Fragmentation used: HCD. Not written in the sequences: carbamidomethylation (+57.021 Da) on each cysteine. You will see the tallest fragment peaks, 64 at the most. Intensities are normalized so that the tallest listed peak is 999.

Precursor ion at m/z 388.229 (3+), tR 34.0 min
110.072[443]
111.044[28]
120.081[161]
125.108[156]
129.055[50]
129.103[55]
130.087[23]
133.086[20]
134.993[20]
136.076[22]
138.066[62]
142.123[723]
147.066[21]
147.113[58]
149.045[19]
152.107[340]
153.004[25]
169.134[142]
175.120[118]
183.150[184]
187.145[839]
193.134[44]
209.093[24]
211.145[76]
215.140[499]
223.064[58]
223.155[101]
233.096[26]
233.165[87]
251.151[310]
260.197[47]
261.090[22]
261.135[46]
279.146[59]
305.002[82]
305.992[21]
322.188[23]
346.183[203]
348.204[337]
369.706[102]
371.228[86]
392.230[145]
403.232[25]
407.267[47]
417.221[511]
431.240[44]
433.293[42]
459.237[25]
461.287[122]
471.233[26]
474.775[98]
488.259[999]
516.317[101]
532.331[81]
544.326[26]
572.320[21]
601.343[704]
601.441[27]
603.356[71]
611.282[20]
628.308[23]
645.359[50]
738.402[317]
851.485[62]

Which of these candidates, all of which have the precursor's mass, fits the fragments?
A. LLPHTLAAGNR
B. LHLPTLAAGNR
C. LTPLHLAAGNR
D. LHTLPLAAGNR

LTPLHLAAGNR, option C.

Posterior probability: 99%
Assignments:
mz,ion
110.072,imm. H
175.120,y1
183.150,int. PL-CO
187.145,a2
211.145,int. PL
215.140,b2
223.155,int. LH-CO
251.151,int. LH
322.188,int. HLA
346.183,y3
348.204,int. PLH
369.706,y7++
407.267,b4-H2O
417.221,y4
461.287,int. PLHL
471.233,y5-NH3
474.775,y9++
488.259,y5
544.326,b5-H2O
601.343,y6
738.402,y7
851.485,y8